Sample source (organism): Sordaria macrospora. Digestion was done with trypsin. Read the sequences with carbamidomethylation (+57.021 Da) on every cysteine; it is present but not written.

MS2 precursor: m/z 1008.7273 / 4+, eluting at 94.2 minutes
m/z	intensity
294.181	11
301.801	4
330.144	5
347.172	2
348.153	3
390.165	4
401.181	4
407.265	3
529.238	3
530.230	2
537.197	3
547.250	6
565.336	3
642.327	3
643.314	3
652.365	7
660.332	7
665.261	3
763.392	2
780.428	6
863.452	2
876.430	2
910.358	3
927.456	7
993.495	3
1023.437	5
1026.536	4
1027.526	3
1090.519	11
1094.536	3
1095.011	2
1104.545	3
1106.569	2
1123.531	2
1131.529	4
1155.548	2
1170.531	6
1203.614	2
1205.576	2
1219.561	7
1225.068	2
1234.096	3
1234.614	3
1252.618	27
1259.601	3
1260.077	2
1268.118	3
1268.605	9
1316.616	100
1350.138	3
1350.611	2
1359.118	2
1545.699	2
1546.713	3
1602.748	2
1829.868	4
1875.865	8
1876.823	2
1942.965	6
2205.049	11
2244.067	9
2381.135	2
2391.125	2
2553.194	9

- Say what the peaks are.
  y2 +FK = 294.181, y3 +I = 407.265, y5 +SA = 565.336, y6 +S = 652.365, y7 +Q = 780.428, y8 +M(+15.99) = 927.456, y9 +Y = 1090.519, y10 +E = 1219.561, y11 +P = 1316.616, b3 +EAF = 348.153, b5 +AQ = 547.250, b6 +I = 660.332, b16 = 1829.868, b17 +I = 1942.965, b19 +FD = 2205.049, b20++ +G = 1131.529, b23 +FGS = 2553.194, y7-NH3 = 763.392, y11-CH4SO = 1252.618, b3-H2O = 330.144, b4-H2O = 401.181, b5-H2O = 529.238, b5-NH3 = 530.230, b6-H2O = 642.327, b6-NH3 = 643.314, b8-H2O = 876.430, b20-H2O = 2244.067, b21-H2O = 2391.125, b22-NH3++ = 1225.068, b23-NH3++ = 1268.605, b24-NH3++ = 1350.138, internal FAQ = 347.172, internal YPE = 390.165, internal PEYM(+15.99) = 537.197, internal PEYM(+15.99)Q = 665.261

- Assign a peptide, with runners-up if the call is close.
  EAFAQIPHVLQIDDHDIFDGFGSYPEYM(+15.99)QSSAIFK
Reliability: confident